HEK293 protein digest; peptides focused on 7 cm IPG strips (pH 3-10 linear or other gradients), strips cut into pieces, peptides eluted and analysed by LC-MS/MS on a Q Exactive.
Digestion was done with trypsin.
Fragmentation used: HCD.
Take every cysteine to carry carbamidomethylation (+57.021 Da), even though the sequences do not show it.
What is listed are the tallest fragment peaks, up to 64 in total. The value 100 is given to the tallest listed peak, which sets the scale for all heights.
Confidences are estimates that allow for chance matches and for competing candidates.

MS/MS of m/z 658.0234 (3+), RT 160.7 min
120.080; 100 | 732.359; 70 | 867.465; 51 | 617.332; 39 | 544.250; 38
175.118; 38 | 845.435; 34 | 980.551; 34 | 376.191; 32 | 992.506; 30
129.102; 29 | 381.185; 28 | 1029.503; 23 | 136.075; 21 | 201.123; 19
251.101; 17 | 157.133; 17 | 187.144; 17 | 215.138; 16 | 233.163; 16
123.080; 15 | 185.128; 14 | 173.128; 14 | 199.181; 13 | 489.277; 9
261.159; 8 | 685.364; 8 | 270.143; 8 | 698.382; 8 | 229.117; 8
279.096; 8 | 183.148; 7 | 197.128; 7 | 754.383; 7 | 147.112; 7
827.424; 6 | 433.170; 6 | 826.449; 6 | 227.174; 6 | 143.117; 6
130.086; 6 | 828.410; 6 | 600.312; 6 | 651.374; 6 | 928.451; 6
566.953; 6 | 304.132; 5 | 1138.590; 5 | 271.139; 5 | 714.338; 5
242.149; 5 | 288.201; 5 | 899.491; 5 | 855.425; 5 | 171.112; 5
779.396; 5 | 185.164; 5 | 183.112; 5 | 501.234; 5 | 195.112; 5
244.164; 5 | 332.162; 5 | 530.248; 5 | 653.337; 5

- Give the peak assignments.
  175.118,y1
376.191,y3
489.277,y4
617.332,y5
732.359,y6
845.435,y7
992.506,y8
381.185,b3
544.250,b4
754.383,b6
867.465,b7
980.551,b8
600.312,y5-NH3
714.338,y6-H2O
827.424,y7-H2O
828.410,y7-NH3
173.128,internal LS-CO
183.112,internal LS-H2O
199.181,internal IL-CO
201.123,internal LS
227.174,internal IL
229.117,internal ID
233.163,internal LF-CO
242.149,internal QL
261.159,internal LF
120.080,immonium F
136.075,immonium Y

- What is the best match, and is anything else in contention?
  [Carbamyl]-TVHYLPILFIDQLSNR (confidence 99%)